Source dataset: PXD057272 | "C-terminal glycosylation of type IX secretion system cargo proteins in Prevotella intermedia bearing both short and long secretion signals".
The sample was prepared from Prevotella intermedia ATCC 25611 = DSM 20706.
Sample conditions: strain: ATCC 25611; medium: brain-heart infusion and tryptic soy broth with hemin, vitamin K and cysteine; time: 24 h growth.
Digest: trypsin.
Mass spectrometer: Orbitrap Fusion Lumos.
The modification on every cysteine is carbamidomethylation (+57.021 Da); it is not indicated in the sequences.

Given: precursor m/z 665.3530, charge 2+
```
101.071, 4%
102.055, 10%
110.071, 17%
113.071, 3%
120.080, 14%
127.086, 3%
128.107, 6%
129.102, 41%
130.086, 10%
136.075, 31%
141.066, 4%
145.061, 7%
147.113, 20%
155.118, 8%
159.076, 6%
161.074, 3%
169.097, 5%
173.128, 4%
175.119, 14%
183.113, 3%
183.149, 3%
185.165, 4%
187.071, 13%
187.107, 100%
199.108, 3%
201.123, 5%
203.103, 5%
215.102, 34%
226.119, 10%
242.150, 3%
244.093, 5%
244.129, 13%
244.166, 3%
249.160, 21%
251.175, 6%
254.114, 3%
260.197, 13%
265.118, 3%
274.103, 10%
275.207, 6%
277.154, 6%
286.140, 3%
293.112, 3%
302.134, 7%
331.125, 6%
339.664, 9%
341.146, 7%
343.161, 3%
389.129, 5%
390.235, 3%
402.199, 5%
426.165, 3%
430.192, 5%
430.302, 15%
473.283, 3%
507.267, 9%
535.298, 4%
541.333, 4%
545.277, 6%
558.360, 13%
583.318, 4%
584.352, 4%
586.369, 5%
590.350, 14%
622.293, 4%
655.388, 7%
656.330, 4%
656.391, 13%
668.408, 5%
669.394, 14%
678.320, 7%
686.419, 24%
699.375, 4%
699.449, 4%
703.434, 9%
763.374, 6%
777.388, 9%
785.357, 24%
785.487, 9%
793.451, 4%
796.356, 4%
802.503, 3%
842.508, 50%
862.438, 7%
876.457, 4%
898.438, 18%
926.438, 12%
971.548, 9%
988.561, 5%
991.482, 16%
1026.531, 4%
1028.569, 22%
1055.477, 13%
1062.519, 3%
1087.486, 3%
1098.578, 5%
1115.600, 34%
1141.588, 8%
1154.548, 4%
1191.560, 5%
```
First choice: DVSGEGVQQGLLK (0.99)
Mods: none | Calculated monoisotopic mass: 1328.6936 Da | Precursor error: -1.6 ppm | Matched intensity: 49% | Backbone bonds with an ion: 10 of 12 | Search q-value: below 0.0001 | Protein match: ATP-dependent Clp protease ATP-binding subunit ClpX (clpX, A0A0H5B2X5) | Residues: 197-209 | Protein's organism: Prevotella intermedia | Measured neutral mass: 1328.691 Da | Order not shown by the fragments: D1-V2, G10-L11
Fragment assignments:
Imm-Q 101.071
Imm-E 102.055
y1-H2O 129.102
y1-NH3 130.086
y1 147.113
a2 187.107
b2 215.102
int. VSG-H2O 226.119
int. GEG 244.093
int. VSG 244.129
y2 260.197
int. SGE 274.103
int. EGV 286.140
b3 302.134
int. SGEG 331.125
b4-H2O 341.146
int. GEGV 343.161
y4 430.302
y5-NH3 541.333
y5 558.360
y6-NH3 669.394
y6 686.419
y7 785.487
y8 842.508
y9 971.548
y10 1028.569
y11-NH3 1098.578
y11 1115.600